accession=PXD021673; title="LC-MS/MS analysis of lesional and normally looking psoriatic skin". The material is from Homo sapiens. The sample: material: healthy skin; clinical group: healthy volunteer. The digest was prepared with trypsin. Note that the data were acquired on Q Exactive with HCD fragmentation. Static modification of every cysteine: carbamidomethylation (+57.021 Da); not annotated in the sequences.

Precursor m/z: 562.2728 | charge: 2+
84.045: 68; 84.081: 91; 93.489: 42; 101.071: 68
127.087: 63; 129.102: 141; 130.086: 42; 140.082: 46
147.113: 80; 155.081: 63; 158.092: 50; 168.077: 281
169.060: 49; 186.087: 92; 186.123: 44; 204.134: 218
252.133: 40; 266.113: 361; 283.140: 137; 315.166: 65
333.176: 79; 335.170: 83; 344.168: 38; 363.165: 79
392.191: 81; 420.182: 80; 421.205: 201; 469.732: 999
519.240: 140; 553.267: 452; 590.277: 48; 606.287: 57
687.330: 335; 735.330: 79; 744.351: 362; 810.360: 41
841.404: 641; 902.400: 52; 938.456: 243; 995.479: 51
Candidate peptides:
#1 QGPPGPAGEEGK (confident)
Chemical formula: C47H74N14O18
Theoretical neutral mass: 1122.5306 Da
Mass error: +0.4 ppm
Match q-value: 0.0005
Protein: Collagen alpha-1(I) chain (COL1A1, P02452)
Position in protein: 457-468
Organism: Homo sapiens
Measured neutral mass: 1122.531 Da
Stretches of unproven order: G8-E9
Marked peaks: 469.73 is y10 2+; 841.40 is y9; 553.27 is precursor-H2O 2+; 744.35 is y8; 266.11 is b3-NH3; 687.33 is y7; 168.08 is b2-H2O; 938.46 is y10; 204.13 is y2; 421.21 is y9 2+; 129.10 is y1-H2O; 519.24 is y5; 283.14 is b3; 186.09 is b2; 84.08 is immonium K-NH3; 147.11 is y1; 333.18 is y3; 363.17 is b4-NH3; 84.05 is immonium E-H2O; 101.07 is a1; 315.17 is y3-H2O; 127.09 is internal GP-CO; 155.08 is internal GP; 902.40 is b10-H2O; 995.48 is y11; 158.09 is a2; 169.06 is b2-NH3; 590.28 is y6; 186.12 is y2-H2O; 130.09 is y1-NH3; 252.13 is internal GPP; 344.17 is y7 2+